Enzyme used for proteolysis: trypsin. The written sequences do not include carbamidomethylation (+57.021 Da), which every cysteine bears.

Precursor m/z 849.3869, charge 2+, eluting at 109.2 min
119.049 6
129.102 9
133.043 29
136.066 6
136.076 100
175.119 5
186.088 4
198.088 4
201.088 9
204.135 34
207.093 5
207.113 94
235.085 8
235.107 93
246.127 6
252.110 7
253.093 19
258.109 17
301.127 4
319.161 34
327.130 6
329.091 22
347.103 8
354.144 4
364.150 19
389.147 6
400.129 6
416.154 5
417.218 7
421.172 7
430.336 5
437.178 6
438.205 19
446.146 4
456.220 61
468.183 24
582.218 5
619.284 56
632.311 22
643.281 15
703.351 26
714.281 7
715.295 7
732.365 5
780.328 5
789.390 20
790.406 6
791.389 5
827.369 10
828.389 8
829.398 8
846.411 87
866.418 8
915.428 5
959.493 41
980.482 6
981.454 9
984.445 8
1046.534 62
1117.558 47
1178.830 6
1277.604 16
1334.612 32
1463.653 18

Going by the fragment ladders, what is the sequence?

The precursor m/z of 849.3869 at charge 2+ translates to a neutral mass of 1696.759 Da.

From a start of water plus a proton (19.018), the y ions read from the C-terminal end:
y2 204.135: +185.117 = a gap consistent with G + K
y3 319.161: +115.026 = D
y4 456.220: +137.059 = H
y5 619.284: +163.064 = Y
y6 732.365: +113.081 = L/I
y7 789.390: +57.025 = G
y8 846.411: +57.021 = G
y9 959.493: +113.082 = L/I
y10 1046.534: +87.041 = S
y11 1117.558: +71.024 = A
y12 1277.604: +160.046 = C(+57.02)
y13 1334.612: +57.008 = G
y14 1463.653: +129.041 = E
Last y -> MH+ (whole peptide): 234.11 = a gap consistent with A + Y, or F + S, or H + P

b ladder (N-terminus first), start = proton (1.007):
b2 235.107: +234.100 = a gap consistent with A + Y, or F + S, or H + P
b3 364.150: +129.043 = E
b4 421.172: +57.022 = G

Partial sequence: <gap 234.100>EGCASLGGLYHD<gap 185.117>. Mass does not tell L from I, so L stands for either.

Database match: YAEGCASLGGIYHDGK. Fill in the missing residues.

The gap of 234.100 is YA, calculated 234.100.
The gap of 185.117 is GK, calculated 185.116.
Whole peptide: calculated 1696.752 Da, measured 1696.759.

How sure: 0.99
Identified fragments:
- y1-H2O, 129.102
- imm. C(cam), 133.043
- imm. Y, 136.076
- internal-AE, 201.088
- y2, 204.135
- a2, 207.113
- b2, 235.107
- internal-HD, 253.093
- internal-AEG, 258.109
- internal-YH, 301.127
- y3, 319.161
- internal-EGC-H2O, 329.091
- internal-EGC, 347.103
- b3, 364.150
- internal-YHD, 416.154
- b4, 421.172
- y4-H2O, 438.205
- y4, 456.220
- y5, 619.284
- y6, 732.365
- y7, 789.390
- y8, 846.411
- y9, 959.493
- y10, 1046.534
- y11, 1117.558
- y12, 1277.604
- y13, 1334.612
- y14, 1463.653